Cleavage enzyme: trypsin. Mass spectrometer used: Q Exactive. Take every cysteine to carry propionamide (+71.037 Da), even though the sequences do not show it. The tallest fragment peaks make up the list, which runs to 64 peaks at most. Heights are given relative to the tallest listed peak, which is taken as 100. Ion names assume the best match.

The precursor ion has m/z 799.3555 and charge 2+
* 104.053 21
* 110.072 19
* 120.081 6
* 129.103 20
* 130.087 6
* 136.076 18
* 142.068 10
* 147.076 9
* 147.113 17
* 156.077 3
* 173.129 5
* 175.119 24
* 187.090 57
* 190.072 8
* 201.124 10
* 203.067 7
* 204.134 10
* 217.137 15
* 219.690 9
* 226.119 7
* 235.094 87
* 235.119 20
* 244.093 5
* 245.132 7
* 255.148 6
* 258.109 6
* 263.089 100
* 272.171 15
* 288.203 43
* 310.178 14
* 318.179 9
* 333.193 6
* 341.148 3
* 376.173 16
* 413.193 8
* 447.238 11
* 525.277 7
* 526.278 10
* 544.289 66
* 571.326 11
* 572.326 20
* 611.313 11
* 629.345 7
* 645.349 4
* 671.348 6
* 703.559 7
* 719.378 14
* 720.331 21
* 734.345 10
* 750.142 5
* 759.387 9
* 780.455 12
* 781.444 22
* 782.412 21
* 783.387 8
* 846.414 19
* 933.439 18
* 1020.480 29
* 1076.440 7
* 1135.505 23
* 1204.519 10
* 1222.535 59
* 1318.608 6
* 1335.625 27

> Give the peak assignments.
147.113 (y1 +K); 310.178 (y2 +Y); 447.238 (y3 +H); 544.289 (y4 +P); 759.387 (y6 +NT); 846.414 (y7 +S); 933.439 (y8 +S); 1020.480 (y9 +S); 1135.505 (y10 +D); 1222.535 (y11 +S); 1335.625 (y12 +L); 263.089 (b2 +MM); 376.173 (b3 +L); 129.103 (y1-18); 130.087 (y1-17); 526.278 (y4-18); 1204.519 (y11-18); 1318.608 (y12-17); 235.094 (a2); 173.129 (internal-LS-28); 201.124 (internal-LS); 203.067 (internal-SD); 217.137 (internal-ML-28); 235.119 (internal-PH); 245.132 (internal-ML); 104.053 (immonium M); 110.072 (immonium H); 136.076 (immonium Y)

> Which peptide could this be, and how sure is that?
MMLSDSSSNTPHYK
Confidence in the match: 0.99

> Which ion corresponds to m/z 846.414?
m/z 846.414 is labelled y7, which refers to the last 7 residues (SNTPHYK), charge 1+.

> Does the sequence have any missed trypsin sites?
There are none.

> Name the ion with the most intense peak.
The identity of the m/z 263.089 peak is b2: the first 2 residues (MM), charge 1+.